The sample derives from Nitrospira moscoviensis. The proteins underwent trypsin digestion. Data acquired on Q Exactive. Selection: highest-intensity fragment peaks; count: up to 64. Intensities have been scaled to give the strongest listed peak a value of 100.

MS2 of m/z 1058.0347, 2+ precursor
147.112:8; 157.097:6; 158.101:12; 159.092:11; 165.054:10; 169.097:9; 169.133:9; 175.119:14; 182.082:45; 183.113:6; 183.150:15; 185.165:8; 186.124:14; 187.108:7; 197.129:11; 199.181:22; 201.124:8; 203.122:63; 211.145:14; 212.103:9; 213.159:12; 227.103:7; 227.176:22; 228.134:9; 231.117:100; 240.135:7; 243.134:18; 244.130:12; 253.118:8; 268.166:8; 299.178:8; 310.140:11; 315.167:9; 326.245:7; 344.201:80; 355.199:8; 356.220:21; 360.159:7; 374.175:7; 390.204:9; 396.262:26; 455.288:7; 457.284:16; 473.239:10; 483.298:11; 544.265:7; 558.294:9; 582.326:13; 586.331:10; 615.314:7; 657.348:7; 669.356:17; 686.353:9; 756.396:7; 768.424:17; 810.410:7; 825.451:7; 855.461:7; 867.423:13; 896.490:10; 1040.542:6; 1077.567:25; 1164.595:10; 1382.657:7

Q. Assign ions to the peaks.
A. y1 182.082 | y2 253.118 | y3 310.140 | y8 810.410 | y9 867.423 | y11 1077.567 | y12 1164.595 | y14 1382.657 | b2 231.117 | b3 344.201 | b4 457.284 | b5 586.331 | a2 203.122 | internal VG 157.097 | internal SV-H2O 169.097 | internal PL-CO 183.150 | internal VL-CO 185.165 | internal GK 186.124 | internal SV 187.108 | internal LL-CO 199.181 | internal PL 211.145 | internal VL 213.159 | internal LL 227.176 | internal VGA 228.134 | internal LE 243.134 | internal SVG 244.130 | internal PLG 268.166 | internal KGE 315.167 | internal VLL 326.245 | internal SPLG 355.199 | internal LLE 356.220 | internal LEF 390.204 | internal PLGK 396.262 | internal VLLE 455.288 | internal PLGKGE 582.326

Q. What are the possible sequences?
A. MVLLEFSMSPLGKGESVGAY
Confidence: 0.99

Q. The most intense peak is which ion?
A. At m/z 231.117 the ion is b2, which denotes the first 2 residues (MV), charge 1+.

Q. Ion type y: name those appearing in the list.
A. y1, y2, y3, y8, y9, y11, y12 and y14.